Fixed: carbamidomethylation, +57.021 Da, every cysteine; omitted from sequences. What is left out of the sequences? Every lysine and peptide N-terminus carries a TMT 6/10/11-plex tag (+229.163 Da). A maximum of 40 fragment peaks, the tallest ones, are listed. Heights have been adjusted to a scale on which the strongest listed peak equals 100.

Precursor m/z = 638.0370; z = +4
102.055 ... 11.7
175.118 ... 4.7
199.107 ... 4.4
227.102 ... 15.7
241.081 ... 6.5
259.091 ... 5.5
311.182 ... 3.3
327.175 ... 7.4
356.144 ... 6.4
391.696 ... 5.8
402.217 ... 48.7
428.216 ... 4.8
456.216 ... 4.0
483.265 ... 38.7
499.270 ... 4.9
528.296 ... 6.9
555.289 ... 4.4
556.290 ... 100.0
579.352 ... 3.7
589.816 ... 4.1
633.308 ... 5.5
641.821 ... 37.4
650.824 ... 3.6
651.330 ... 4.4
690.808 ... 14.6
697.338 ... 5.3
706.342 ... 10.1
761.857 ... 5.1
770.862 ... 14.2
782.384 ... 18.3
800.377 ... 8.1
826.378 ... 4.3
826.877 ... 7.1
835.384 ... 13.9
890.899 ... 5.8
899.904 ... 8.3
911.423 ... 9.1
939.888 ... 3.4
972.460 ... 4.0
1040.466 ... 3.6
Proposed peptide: GDPGPEEEEPGRPHGES[+79.9663]PPNR
Match confidence: 99%
Modified residues: phosphorylation on S17
Chemical formula: C100[13C]4H159N31[15N]O41P
Theoretical neutral mass: 2548.1183 Da
Explained intensity: 83%
From protein: Coiled-coil domain-containing protein 9 isoform X1 (ccdc9, A0AC58HAW8)
Taxon: Danio rerio
Measured neutral mass: 2548.119 Da
Explained peaks: {"102.055": "imm. E", "175.118": "y1", "199.107": "int. PE-28", "227.102": "int. PE", "241.081": "int. EE-18", "259.091": "int. EE", "311.182": "int. PGR", "356.144": "int. PEE", "402.217": "b2", "483.265": "y4", "499.270": "b3", "528.296": "a4", "556.290": "b4", "641.821": "y12-98(2+)", "690.808": "y12(2+)", "706.342": "y13-98(2+)", "770.862": "y14-98(2+)", "782.384": "b6", "835.384": "y15-98(2+)", "899.904": "y16-98(2+)", "911.423": "b7", "939.888": "y16-18(2+)", "972.460": "y9-98", "1040.466": "b8"}

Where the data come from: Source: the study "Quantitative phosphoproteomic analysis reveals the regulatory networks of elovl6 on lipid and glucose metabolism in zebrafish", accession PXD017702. The biological source of the sample is Danio rerio. Liver lysis in 8 M urea, trypsin digestion, TMT labelling and pooling, high-pH reverse-phase fractionation into 6 fractions, IMAC phosphopeptide enrichment; nanoLC (EASY-nLC 1000) Q Exactive Plus DDA, HCD. Experimental condition: material: liver; extract: IMAC phosphopeptide enrichment; tmt mix: wild type and elovl6 knockout livers. Protease: trypsin. The spectra come from Q Exactive Plus, and fragmentation was by HCD.